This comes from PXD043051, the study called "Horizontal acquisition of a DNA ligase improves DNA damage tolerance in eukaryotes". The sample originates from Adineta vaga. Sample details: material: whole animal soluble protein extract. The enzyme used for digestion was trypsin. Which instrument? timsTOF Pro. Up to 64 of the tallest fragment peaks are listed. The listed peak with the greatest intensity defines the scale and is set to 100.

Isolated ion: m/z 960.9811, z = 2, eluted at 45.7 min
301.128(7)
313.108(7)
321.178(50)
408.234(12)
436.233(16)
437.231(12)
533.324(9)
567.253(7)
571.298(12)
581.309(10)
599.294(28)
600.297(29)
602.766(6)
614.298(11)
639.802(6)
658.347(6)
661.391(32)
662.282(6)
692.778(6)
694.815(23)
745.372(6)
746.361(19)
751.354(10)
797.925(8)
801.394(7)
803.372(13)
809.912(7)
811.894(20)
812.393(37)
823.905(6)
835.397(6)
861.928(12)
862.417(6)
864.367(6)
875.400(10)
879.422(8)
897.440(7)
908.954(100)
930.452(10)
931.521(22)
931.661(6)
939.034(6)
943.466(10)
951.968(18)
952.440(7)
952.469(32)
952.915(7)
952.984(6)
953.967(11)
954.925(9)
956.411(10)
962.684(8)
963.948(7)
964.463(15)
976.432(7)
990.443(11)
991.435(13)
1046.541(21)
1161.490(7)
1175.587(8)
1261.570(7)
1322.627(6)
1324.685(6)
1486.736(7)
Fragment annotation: 321.18 y3, 533.32 y5, 661.39 y6, 931.52 y9, 1046.54 y10, 1175.59 y11, 811.89 y14++, 436.23 b4, 599.29 b5, 746.36 b6, 875.40 b7, 990.44 b8, 1161.49 b10, 694.82 b12++, 751.35 b13++, 803.37 y14-NH3++, 835.40 b15-H2O++, 879.42 b16-NH3++, 408.23 a4, 571.30 a5, 951.97 prec-H2O++, 952.47 prec-NH3++, 301.13 HY internal, 812.39 y14++ iso1
Proposed sequence: AQVHYFEDGNVQLVSSK (firm, 99%)
Mods: none | Bonds covered: 11 of 16 | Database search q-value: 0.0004 | Residues the ladder does not order: A1-V3, G9-N10, S15-K17